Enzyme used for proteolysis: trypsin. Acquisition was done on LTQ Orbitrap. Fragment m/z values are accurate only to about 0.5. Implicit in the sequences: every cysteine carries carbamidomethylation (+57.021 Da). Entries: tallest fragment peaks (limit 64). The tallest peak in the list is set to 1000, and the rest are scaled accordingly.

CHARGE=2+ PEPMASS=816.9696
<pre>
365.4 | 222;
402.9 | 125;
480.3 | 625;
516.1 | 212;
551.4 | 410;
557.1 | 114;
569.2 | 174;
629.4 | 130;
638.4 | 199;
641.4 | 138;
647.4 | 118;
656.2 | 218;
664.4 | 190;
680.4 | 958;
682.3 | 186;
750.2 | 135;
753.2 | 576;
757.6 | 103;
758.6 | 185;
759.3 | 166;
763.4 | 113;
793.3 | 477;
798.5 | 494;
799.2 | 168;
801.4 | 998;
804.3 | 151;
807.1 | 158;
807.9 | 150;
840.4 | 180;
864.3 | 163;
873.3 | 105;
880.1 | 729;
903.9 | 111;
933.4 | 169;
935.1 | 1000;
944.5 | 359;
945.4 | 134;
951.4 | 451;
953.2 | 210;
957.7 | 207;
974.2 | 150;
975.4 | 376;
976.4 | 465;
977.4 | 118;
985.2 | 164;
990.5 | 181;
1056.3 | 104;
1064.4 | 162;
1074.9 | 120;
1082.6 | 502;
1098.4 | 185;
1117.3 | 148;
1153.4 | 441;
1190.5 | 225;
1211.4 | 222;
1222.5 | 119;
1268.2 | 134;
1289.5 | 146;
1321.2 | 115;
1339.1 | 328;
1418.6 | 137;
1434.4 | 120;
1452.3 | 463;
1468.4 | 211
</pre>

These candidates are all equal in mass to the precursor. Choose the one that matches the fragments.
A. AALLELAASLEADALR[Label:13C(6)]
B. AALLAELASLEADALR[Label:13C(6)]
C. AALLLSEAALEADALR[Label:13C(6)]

It's B: AALLAELASLEADALR[Label:13C(6)].

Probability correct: 0.99
Annotated peaks: {"480.3": "y4", "551.4": "y5", "569.2": "b6", "664.4": "b7-H2O", "680.4": "y6", "682.3": "b7", "753.2": "b8", "793.3": "y7", "840.4": "b9", "880.1": "y8", "933.4": "y9-H2O", "951.4": "y9", "1064.4": "y10 or b11-H2O", "1082.6": "b11", "1153.4": "b12"}